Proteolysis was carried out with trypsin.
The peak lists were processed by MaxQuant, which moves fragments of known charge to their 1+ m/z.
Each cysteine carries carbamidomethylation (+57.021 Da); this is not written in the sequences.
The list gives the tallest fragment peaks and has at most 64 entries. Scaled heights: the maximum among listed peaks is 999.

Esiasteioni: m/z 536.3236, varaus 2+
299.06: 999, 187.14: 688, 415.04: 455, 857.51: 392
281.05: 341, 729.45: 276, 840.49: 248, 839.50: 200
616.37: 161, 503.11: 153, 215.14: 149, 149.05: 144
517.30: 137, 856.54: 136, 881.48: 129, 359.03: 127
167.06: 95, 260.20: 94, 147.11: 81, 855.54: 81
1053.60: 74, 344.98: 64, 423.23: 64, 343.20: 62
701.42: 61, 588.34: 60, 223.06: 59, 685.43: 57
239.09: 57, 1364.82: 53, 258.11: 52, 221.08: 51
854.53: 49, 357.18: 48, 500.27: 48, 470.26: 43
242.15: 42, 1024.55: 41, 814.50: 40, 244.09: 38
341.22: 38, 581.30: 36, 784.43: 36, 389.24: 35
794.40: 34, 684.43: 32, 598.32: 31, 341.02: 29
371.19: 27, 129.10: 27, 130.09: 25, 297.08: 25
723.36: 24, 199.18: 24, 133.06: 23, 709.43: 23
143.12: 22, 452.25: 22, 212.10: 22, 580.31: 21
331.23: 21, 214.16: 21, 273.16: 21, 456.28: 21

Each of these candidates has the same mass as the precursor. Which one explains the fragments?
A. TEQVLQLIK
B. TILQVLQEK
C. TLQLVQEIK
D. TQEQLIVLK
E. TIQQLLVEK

The answer is C, TLQLVQEIK.

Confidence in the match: 99%
What each peak is: y1-H2O 129.10, y1-NH3 130.09, y1 147.11, a2 187.14, b2 215.14, y2 260.20, internal QLV 341.22, b3 343.20, internal VQE 357.18, internal QEI 371.19, y3 389.24, b4 456.28, internal LVQE 470.26, y4-NH3 500.27, y4 517.30, y5 616.37, y6 729.45, y7-H2O 839.50, y7-NH3 840.49, y7 857.51